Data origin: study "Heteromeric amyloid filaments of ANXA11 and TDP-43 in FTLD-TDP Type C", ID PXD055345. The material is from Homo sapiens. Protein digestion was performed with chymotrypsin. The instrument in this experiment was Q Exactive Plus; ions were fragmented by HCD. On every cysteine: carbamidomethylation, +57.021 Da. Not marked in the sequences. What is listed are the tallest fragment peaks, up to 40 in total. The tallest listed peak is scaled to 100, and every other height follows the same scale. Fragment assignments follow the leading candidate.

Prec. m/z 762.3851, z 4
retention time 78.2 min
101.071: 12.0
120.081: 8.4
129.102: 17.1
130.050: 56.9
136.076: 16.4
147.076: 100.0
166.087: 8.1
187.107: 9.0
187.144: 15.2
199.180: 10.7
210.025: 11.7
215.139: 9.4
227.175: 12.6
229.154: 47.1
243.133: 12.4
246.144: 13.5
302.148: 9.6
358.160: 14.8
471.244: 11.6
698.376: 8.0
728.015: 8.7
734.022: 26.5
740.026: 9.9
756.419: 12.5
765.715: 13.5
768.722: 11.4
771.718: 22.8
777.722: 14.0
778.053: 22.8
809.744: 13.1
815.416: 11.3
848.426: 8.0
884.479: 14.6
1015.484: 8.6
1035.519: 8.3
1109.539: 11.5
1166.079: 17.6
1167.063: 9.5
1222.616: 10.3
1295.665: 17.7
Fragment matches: y1+ +Q 147.076, y2+ +V 246.144, b2+ +VS 187.107, b7+ 756.419, b8+ +Q 884.479, b18++ 1015.484, b20++ +ST 1109.539, b20+++ 740.026, b21++ +I 1166.079, b21+++ 777.722, b22++ +L 1222.616, b22+++ 815.416, y1-NH3+ 130.050, y6-H2O+ 698.376, int TI-CO 187.144, int IL-CO 199.180, int TI 215.139, int IL 227.175, int LE 243.133, int LED 358.160, int LLED 471.244, Imm-Q 101.071, b21+++ iso1 778.053
Potential peptides:
1. VSQKEAIQPKDDKNTMTDSTILLEDVQ | probable, 90%
Formula: C128H216N34O49S | Theoretical neutral mass: 3045.5176 Da | Precursor error: -2.1 ppm | Explained intensity: 62% | Source protein: Unconventional myosin-Va (MYO5A, Q9Y4I1) | Location: 1274-1300 | Measured neutral mass: 3045.511 Da | Specificity: one end was not made by the enzyme | Order not fixed by the main ion series: V1-S2, Q3-I7, P9-D18, S19-T20, L23-D25